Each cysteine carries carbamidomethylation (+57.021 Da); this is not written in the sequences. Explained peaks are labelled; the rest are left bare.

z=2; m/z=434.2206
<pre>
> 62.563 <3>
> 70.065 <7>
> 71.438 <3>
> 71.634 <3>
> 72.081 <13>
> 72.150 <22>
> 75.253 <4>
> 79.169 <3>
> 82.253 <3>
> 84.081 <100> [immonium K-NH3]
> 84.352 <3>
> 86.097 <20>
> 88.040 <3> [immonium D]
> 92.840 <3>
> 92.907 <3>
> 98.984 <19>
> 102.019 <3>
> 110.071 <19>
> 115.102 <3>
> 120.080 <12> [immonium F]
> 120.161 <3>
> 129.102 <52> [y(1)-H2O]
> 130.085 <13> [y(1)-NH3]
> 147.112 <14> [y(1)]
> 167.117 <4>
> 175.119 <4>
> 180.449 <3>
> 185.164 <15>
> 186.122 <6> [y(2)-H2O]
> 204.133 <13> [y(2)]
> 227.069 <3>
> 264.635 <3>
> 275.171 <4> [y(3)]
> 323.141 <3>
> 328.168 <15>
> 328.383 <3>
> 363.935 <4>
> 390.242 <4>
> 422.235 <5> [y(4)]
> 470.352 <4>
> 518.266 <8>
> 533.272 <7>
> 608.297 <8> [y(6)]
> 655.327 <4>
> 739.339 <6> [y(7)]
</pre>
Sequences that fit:
#1 KMADFAGK 99%
Modified residues: none | Error: -6.2 ppm | Protein: ATP-citrate lyase, beta subunit (aclB, A0A0K2G827) | Organism: Nitrospira moscoviensis | Observed mass: 866.427 Da | Order taken from the database: A3-D4

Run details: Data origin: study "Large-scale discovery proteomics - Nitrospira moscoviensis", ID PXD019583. Sample: Nitrospira moscoviensis. Sample details: run type: fraction series; strain: M-1; genome: NZ_CP011801.1; material: cells; medium: NOB mineral salts medium with nitrite; setting: membrane bioreactor, steady state; extract: soluble protein fraction, high pH reversed-phase fractionated; fraction: high pH fraction 5. enzyme=trypsin. Measurements were performed with Q Exactive as the instrument.